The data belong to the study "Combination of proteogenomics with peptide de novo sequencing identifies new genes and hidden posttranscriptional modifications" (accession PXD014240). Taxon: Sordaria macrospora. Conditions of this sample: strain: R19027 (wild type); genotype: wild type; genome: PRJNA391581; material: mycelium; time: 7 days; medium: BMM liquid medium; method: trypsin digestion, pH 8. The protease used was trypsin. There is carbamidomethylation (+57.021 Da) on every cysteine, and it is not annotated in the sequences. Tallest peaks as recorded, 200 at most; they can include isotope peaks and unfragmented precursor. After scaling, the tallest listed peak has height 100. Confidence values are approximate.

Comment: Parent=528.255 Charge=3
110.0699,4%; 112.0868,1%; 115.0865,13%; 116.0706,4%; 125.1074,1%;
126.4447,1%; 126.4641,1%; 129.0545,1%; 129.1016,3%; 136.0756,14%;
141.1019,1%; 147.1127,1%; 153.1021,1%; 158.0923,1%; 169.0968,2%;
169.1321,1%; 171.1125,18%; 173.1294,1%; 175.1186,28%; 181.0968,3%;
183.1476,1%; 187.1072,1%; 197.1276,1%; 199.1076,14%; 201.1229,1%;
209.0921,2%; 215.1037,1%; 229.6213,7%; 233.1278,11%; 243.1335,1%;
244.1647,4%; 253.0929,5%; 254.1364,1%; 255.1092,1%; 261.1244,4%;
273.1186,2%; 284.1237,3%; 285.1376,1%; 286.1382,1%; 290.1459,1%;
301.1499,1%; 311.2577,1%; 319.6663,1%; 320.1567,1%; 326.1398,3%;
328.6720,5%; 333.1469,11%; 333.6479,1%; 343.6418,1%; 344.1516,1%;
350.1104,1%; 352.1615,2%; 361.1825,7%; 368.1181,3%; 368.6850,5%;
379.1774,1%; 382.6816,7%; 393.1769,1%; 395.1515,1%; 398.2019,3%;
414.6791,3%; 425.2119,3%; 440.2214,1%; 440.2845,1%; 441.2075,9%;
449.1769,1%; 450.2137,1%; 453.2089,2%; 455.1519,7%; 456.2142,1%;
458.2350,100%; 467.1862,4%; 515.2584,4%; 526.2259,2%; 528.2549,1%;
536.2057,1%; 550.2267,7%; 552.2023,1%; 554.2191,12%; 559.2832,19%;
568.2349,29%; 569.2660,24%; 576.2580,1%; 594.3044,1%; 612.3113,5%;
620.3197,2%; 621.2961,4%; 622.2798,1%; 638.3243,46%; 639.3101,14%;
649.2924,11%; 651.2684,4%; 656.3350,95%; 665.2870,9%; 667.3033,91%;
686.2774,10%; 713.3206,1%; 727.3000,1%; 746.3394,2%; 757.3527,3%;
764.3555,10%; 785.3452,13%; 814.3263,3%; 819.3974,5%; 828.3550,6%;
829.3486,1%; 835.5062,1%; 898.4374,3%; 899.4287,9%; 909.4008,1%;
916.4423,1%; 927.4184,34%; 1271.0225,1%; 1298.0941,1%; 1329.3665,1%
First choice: LSDHDVPYPTPADR
Confidence in the match: 99%
Modified residues: none
Chemical formula: C69H103N19O24
Matched intensity: 78%
Backbone bonds with an ion: 11 of 13
Protein: MSC1 protein (SMACR_07332, A0A8S8ZCX6)
Protein positions: 40-53
Taxon: Sordaria macrospora
Neutral mass: 1581.743 Da
Termini: one end was not made by the enzyme
Order not shown by the fragments: L1-S2, D3-H4
Interpreted peaks:
- imm H, 110.0699
- imm R-NH3, 112.0868
- imm Y, 136.0756
- internal PA-CO, 141.1019
- y1-NH3, 158.0923
- internal PA, 169.0968
- internal VP-CO, 169.1321
- internal PT-CO, 171.1125
- a2, 173.1294
- y1, 175.1186
- y3++, 181.0968
- internal DV-CO, 187.1072
- internal VP, 197.1276
- internal PT, 199.1076
- b2, 201.1229
- internal DV, 215.1037
- y4++, 229.6213
- internal PY-CO, 233.1278
- internal DH, 253.0929
- internal PY, 261.1244
- y2-NH3, 273.1186
- internal PAD, 284.1237
- y2, 290.1459
- y6-H2O++, 319.6663
- y6-NH3++, 320.1567
- y6++, 328.6720
- internal HDV, 352.1615
- y3, 361.1825
- internal DHD, 368.1181
- b7++, 382.6816
- a4, 425.2119
- y4-H2O, 440.2214
- y4-NH3, 441.2075
- y8-NH3++, 450.2137
- b4, 453.2089
- internal SDHD, 455.1519
- y4, 458.2350
- internal DHDV, 467.1862
- prec+++, 528.2549
- b5-H2O, 550.2267
- y5, 559.2832
- b5, 568.2349
- y6-H2O, 638.3243
- y6-NH3, 639.3101
- b6-H2O, 649.2924
- y6, 656.3350
- b6, 667.3033
- b7-H2O, 746.3394
- b7, 764.3555
- y7, 819.3974
- y8-H2O, 898.4374
- y8-NH3, 899.4287
- b8-H2O, 909.4008
- y8, 916.4423
- b8, 927.4184